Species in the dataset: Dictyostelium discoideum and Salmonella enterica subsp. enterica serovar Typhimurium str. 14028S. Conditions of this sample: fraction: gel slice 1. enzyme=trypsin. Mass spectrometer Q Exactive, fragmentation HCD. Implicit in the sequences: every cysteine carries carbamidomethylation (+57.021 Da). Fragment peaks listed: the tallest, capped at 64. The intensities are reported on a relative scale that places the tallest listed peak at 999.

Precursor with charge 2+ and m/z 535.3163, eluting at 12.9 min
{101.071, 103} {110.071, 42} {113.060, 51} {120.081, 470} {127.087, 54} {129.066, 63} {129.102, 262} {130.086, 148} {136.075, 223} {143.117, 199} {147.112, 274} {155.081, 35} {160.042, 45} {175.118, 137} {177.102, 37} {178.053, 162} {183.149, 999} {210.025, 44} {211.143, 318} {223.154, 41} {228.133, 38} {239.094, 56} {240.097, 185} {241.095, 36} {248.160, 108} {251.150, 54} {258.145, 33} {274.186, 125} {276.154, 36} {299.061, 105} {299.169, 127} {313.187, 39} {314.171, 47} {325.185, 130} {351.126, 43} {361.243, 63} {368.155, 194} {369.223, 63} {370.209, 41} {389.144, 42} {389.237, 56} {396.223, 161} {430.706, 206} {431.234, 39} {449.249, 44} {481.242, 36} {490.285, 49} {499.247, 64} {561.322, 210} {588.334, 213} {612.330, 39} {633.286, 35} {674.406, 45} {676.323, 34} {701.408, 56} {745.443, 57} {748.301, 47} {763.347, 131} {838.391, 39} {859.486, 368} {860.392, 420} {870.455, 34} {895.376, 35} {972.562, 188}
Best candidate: PLNAIAEITK (confidence 0.99)
Elemental formula: C48H84N12O15 | Calculated monoisotopic mass: 1068.6179 Da | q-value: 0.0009 | Protein: V-type proton ATPase catalytic subunit A (vatA, P54647) | Species: Dictyostelium discoideum | Observed mass: 1068.618 Da | Order not shown by the fragments: none
Peak labels: a2 = 183.149; y8 = 859.486; b2 = 211.143; y1 = 147.112; y1-H2O = 129.102; y5 = 561.322; y9 = 972.562; b4 = 396.223; y1-NH3 = 130.086; b3 = 325.185; internal-LNA = 299.169; y2 = 248.160; y3 = 361.243; y7 = 745.443; y4 = 490.285; internal-IAE = 314.171; y6 = 674.406; internal-NAIA = 370.209